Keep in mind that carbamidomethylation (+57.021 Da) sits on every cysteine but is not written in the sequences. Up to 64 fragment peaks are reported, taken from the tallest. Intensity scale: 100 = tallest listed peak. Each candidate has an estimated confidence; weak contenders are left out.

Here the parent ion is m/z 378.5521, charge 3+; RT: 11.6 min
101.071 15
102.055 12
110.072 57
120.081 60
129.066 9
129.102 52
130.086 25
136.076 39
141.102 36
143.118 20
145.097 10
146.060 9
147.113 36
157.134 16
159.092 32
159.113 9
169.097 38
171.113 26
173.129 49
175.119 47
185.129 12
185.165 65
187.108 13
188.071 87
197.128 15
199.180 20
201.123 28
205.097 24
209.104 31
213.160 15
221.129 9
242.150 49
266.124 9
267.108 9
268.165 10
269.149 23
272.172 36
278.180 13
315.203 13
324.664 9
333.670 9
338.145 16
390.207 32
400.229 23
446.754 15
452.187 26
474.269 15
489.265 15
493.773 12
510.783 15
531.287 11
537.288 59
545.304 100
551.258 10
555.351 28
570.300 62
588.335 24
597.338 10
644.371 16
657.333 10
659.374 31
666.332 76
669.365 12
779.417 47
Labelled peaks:
- 175.119: y1
- 272.172: y2
- 400.229: y3
- 537.288: y4
- 269.149: y4²⁺
- 666.332: y5
- 333.670: y5²⁺
- 779.417: y6
- 446.754: y7²⁺
- 510.783: y9²⁺
- 171.113: b2
- 242.150: b3
- 324.664: y5-H2O²⁺
- 143.118: a2
- 101.071: immonium Q
- 102.055: immonium E
- 110.072: immonium H
Sequence: LGALIEHQPR
Match confidence: 99%
Not ruled out: none found
Mods: none
Elemental formula: C50H84N16O14
Theoretical neutral mass: 1132.6353 Da
Precursor mass error: -0.7 ppm
Intensity explained: 31%
Protein's organism: Saccharomyces cerevisiae
Observed mass: 1132.634 Da

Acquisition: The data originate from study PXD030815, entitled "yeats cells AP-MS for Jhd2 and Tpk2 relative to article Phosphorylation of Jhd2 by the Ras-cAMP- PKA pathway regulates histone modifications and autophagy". The sample was taken from Saccharomyces cerevisiae. Recorded for this sample: material: affinity-purified protein complexes from cell lysate; medium: YPD rich medium; time: grown to OD600 1.0; extract: anti-FLAG or IgG bead affinity purification, on-bead trypsin digest. The proteins had been digested by trypsin. For these measurements the instrument was Q Exactive HF and fragmentation was done by HCD.